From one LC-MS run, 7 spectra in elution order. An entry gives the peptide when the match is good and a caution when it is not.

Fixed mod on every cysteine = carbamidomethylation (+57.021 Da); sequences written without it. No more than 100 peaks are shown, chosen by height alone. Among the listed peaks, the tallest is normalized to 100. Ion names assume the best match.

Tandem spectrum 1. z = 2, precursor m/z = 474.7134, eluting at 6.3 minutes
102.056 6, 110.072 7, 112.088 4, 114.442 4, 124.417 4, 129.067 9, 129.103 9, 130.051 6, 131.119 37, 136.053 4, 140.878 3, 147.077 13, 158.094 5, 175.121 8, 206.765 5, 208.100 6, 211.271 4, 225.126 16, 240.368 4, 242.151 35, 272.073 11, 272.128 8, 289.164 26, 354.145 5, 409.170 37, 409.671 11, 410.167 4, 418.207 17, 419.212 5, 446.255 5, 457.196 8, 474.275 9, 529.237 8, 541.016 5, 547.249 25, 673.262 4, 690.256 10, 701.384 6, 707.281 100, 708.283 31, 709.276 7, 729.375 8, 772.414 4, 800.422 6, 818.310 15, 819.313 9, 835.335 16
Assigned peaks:
y1	175.121
y3	289.164
y4	418.207
y5	547.249
y6	707.281
y6²⁺	354.145
y7	835.335
b2	242.151
y1-NH3	158.094
y5-H2O	529.237
y6-NH3	690.256
y7-NH3	818.310
y7-H2O²⁺	409.170
b2-NH3	225.126
immonium E	102.056
immonium R-NH3	112.088
y7-H2O²⁺ isotope	409.671
y4 isotope	419.212
y6 isotope	708.283
y7-NH3 isotope	819.313
Top hit: IQCEEGGR (high, 98%)
Molecular formula: C36H61N13O15S
Precursor mass error: -0.9 ppm

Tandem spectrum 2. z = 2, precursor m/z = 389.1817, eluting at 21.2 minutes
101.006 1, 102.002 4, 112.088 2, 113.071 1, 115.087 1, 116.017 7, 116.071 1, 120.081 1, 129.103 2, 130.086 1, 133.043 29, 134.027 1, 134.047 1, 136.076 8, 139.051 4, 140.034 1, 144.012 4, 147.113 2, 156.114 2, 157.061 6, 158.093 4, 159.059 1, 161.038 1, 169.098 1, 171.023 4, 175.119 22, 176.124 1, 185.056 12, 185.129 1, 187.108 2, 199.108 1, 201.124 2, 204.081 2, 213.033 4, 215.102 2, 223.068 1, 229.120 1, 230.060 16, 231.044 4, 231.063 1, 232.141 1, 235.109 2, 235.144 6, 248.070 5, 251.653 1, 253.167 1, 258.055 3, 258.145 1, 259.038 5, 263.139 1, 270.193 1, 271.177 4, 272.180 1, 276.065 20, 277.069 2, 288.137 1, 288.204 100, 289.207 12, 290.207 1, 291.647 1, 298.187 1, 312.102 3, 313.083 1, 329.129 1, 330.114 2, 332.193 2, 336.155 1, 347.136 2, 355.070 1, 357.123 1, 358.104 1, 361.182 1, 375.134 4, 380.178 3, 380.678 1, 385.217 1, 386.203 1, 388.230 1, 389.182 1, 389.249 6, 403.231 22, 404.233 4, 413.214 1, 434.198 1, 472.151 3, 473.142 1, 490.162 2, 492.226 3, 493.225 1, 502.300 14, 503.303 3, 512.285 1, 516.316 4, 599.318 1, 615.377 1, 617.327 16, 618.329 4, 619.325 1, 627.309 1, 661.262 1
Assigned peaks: none made
Top hit: no confident match

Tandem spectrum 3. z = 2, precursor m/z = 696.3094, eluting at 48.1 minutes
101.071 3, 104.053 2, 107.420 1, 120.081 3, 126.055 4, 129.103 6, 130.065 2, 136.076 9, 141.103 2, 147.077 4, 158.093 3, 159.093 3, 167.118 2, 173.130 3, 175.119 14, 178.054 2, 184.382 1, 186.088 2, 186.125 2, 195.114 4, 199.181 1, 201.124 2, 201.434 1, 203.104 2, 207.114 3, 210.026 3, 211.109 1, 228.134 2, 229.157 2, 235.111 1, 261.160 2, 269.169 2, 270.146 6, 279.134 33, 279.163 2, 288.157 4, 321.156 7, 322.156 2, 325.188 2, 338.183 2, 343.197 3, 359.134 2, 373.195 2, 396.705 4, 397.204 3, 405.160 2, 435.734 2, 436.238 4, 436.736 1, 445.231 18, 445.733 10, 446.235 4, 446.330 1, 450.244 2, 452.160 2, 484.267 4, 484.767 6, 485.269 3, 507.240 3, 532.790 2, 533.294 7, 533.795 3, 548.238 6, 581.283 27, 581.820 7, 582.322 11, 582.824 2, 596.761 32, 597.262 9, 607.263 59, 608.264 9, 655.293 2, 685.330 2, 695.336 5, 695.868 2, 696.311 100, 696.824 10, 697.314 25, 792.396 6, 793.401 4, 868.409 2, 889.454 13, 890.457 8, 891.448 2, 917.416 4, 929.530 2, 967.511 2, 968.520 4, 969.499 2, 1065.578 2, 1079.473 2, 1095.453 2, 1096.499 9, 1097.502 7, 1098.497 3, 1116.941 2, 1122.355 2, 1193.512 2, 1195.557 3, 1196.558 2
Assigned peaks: none made
Top hit: none found

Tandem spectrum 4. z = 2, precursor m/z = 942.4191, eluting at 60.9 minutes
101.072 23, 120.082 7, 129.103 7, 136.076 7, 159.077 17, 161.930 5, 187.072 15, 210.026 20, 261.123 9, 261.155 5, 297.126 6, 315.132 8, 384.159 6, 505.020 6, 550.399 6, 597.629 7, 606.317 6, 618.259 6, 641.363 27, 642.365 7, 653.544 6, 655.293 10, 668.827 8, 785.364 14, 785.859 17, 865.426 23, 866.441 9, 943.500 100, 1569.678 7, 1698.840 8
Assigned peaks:
y5	655.293
y7	865.426
y13	1569.678
y13²⁺	785.364
b2	187.072
b3	315.132
y1-H2O	129.103
a2	159.077
immonium Q	101.072
immonium Y	136.076
y13²⁺ isotope	785.859
Top hit: DAQPYDNNTPLTDYEK (fairly high, 85%)
Molecular formula: C81H118N20O32
Precursor mass error: +0.8 ppm

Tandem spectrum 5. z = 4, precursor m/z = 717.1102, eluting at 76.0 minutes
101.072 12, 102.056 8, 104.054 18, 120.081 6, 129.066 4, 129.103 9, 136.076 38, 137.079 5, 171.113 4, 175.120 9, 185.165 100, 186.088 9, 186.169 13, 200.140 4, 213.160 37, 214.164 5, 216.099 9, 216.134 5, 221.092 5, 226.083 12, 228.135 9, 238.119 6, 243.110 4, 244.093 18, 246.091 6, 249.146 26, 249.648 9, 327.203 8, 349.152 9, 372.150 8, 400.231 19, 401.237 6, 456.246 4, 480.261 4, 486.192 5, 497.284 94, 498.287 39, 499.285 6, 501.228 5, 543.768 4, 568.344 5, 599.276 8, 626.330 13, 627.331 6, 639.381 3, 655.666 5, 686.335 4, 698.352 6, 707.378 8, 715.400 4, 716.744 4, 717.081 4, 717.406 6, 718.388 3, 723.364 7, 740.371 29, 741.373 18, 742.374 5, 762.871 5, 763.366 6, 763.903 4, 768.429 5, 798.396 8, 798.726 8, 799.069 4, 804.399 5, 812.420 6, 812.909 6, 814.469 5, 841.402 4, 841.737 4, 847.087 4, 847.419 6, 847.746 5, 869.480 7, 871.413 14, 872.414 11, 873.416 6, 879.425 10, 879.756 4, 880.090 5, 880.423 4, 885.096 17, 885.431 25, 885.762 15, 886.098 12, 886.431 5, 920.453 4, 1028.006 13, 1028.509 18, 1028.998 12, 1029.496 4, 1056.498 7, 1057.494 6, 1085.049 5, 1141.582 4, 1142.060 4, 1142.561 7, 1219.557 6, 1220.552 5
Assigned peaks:
y1	175.120
y3	400.231
y4	497.284
y4²⁺	249.146
y5	626.330
b19²⁺	1056.498
y4-NH3	480.261
a1	102.056
immonium Q	101.072
y4²⁺ isotope	249.648
y3 isotope	401.237
y4 isotope	498.287
y5 isotope	627.331
Top hit: EVLAVELSKDTDEEDNVQPKEPPQR (medium, 80%)

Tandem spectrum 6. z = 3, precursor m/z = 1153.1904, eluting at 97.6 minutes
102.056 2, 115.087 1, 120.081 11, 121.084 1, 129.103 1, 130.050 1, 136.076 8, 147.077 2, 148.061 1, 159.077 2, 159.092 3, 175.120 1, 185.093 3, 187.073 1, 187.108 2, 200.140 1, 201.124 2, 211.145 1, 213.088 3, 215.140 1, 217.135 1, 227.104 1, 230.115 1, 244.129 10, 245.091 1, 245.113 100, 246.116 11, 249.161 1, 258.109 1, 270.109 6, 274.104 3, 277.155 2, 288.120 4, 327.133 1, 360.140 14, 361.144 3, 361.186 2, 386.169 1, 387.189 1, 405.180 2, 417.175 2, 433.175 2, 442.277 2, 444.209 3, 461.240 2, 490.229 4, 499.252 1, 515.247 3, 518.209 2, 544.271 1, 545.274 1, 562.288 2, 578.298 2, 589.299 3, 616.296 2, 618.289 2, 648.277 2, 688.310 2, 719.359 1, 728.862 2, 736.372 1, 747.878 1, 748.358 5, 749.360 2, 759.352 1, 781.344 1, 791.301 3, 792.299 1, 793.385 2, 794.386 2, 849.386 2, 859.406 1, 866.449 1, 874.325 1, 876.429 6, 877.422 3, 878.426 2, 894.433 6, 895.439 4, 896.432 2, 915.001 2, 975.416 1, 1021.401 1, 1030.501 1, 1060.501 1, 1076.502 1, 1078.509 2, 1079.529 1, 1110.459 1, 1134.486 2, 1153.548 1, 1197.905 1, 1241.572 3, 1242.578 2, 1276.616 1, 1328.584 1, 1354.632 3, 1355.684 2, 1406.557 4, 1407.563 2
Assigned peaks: none made
Top hit: no reliable match

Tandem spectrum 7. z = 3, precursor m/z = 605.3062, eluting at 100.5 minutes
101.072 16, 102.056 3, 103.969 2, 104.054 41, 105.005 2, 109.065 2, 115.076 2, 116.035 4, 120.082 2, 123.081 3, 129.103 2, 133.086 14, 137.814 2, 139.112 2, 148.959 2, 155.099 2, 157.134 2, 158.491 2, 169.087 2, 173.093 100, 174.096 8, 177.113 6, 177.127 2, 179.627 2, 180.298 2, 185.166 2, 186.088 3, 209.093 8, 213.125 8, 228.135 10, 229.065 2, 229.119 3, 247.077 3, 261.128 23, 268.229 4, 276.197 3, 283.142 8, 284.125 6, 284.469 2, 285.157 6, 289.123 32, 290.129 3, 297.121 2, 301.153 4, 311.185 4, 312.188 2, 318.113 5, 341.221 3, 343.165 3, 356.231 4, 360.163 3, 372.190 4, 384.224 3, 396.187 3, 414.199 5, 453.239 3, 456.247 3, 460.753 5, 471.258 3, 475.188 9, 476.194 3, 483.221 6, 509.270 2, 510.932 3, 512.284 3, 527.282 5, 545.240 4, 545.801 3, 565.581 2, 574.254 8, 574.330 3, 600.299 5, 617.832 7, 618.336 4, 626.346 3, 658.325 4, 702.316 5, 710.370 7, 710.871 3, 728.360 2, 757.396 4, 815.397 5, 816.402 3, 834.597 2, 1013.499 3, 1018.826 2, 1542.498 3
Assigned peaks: none made
Top hit: no peptide assigned

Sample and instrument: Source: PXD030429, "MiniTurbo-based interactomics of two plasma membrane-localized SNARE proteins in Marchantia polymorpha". Sampled organism(s): Marchantia polymorpha. The protease used was trypsin. Measured on Q Exactive (HCD).